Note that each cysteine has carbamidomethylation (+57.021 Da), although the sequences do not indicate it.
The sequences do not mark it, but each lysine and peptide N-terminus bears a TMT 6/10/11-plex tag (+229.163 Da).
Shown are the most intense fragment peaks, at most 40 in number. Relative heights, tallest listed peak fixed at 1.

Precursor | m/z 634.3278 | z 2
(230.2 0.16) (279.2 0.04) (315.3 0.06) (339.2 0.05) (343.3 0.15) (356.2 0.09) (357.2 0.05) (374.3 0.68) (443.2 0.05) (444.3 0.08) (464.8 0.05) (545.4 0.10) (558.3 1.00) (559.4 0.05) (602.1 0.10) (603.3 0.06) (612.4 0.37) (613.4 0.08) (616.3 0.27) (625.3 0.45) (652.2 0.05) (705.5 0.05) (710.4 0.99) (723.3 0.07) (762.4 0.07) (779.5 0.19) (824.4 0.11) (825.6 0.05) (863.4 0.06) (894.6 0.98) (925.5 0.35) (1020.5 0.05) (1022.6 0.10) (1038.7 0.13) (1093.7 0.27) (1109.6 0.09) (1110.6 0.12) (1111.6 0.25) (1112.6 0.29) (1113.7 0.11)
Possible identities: {"GGVDFGTTER": "99%"}
Modifications: only the fixed ones
Formula: C51[13C]4H87N14[15N]O19
Calculated monoisotopic mass: 1266.6407 Da
Precursor mass error: +0.3 ppm
Share of listed intensity explained: 37%
Cleavages seen: 6 of 9
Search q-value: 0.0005
Organism: Paratrimastix pyriformis
Order taken from the database: G1-V3, T8-E9
Interpreted peaks:
(230.2 0.16) [?] (279.2 0.04) [?] (315.3 0.06) [?] (339.2 0.05) [?] (343.3 0.15) [?] (356.2 0.09) [?] (357.2 0.05) [?] (374.3 0.68) [?] (443.2 0.05) [b3] (444.3 0.08) [?] (464.8 0.05) [?] (545.4 0.10) [y5-18] (558.3 1.00) [b4] (559.4 0.05) [b4+i] (602.1 0.10) [?] (603.3 0.06) [?] (612.4 0.37) [?] (613.4 0.08) [?] (616.3 0.27) [?] (625.3 0.45) [precursor-18(2+)] (652.2 0.05) [?] (705.5 0.05) [b5] (710.4 0.99) [y6] (723.3 0.07) [?] (762.4 0.07) [b6] (779.5 0.19) [?] (824.4 0.11) [?] (825.6 0.05) [?] (863.4 0.06) [b7] (894.6 0.98) [?] (925.5 0.35) [?] (1020.5 0.05) [?] (1022.6 0.10) [?] (1038.7 0.13) [?] (1093.7 0.27) [b9] (1109.6 0.09) [?] (1110.6 0.12) [?] (1111.6 0.25) [?] (1112.6 0.29) [?] (1113.7 0.11) [?]

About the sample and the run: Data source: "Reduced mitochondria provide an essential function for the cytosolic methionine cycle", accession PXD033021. The sample was prepared from Paratrimastix pyriformis. Sample details: material: cells; tmt channels: differential centrifugation subcellular fractions (LOPIT). Enzymatic digestion was performed using trypsin. Data were collected with CID fragmentation on Orbitrap Fusion. Expect fragment mass errors of up to 0.5 m/z.